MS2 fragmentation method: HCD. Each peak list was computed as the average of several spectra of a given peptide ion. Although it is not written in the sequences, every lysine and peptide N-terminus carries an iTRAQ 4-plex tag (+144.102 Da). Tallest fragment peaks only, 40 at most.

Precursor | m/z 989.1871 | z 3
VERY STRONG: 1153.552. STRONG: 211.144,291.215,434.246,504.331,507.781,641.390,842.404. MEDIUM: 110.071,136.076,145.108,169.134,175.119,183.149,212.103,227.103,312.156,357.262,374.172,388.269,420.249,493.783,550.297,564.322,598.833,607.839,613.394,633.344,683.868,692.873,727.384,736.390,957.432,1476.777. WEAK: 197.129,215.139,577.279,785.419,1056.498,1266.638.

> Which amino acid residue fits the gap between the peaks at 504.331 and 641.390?
The distance between the peaks is 137.059, which fits the residue mass of histidine (H), 137.059.

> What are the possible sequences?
{"VIFHPEFLSSTSPLLPVDYEEFVR": 0.99}

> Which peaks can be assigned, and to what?
110.07 [H immonium]; 136.08 [Y immonium]; 145.11 [whole tag]; 169.13 [internal PV-CO]; 175.12 [y1]; 183.15 [internal PL-CO]; 197.13 [internal PV]; 211.14 [internal PL]; 227.10 [internal PE]; 312.16 [internal PVD]; 357.26 [b2]; 374.17 [internal PEF]; 434.25 [b6++]; 504.33 [b3]; 507.78 [b7++]; 550.30 [y4]; 564.32 [b8++]; 577.28 [y9++]; 598.83 [b9-H2O++]; 607.84 [b9++]; 613.39 [a4]; 641.39 [b4]; 692.87 [b11-H2O++]; 736.39 [b12-H2O++]; 842.40 [y6]; 957.43 [y7]; 1056.50 [y8]; 1153.55 [y9]; 1266.64 [y10]; 1476.78 [y12]

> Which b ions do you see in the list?
b2, b3, b4, b6, b7, b8 and b9.

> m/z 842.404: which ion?
It is y6 at m/z 842.404: the last 6 residues (YEEFVR), charge 1+.

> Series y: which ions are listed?
y1, y4, y6, y7, y8, y9, y10 and y12.